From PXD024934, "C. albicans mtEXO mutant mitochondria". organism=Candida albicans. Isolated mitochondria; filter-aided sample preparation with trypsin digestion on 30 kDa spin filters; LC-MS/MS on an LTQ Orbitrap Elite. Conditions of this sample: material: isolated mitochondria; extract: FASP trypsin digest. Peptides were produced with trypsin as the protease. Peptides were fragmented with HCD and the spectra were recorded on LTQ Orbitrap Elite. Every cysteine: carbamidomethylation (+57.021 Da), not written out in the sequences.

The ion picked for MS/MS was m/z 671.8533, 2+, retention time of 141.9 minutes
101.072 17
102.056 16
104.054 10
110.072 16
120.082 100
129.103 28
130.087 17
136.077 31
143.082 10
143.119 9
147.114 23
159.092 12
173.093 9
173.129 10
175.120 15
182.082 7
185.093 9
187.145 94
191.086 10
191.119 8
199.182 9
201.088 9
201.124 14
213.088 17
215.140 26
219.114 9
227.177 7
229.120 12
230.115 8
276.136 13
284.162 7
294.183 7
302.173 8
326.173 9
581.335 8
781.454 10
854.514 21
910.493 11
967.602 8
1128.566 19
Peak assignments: imm F (120.082), a2 (187.145), y1-H2O (129.103), b2 (215.140), y1 (147.114), y10 (1128.566), y1-NH3 (130.087), imm E (102.056), internal LS (201.124), y8 (910.493), imm M (104.054), y7 (781.454), internal LS-CO (173.129), y5 (581.335), b3 (302.173), b3-H2O (284.162), y2 (294.183)
Shortlist: {"TLSMESISSLFK": "confident, 99%"}
Modifications: none | Elemental formula: C59H99N13O20S | Monoisotopic mass: 1341.6850 Da | Matched intensity: 60% | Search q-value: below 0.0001 | Protein: choline-phosphate cytidylyltransferase (PCT1, Q59SI6) | Residues: 23-34 | Taxon: Candida albicans | Order not shown by the fragments: T1-L2, S6-I7, S8-L10